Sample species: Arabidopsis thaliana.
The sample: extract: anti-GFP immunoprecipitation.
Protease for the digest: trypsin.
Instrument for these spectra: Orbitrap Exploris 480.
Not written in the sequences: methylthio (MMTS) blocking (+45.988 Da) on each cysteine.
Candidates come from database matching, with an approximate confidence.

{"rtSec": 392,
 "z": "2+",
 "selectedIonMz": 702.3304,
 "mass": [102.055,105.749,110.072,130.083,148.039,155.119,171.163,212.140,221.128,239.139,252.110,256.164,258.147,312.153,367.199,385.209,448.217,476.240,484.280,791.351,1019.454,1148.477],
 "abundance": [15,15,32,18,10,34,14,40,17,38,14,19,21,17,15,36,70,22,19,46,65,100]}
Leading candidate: (+26)-TKEVEGEEAEEK
Conf.: long shot, 35%
Precursor neutral mass: 1402.646 Da
Peaks accounted for: 476.24 = y4, 791.35 = y7 +GEE, 1019.45 = y9 +VE, 1148.48 = y10 +E, 256.16 = b2 +(+26)-TK, 385.21 = b3 +E, 484.28 = b4 +V, 258.15 = y2-H2O, 239.14 = b2-NH3, 367.20 = b3-H2O, 102.06 = immonium E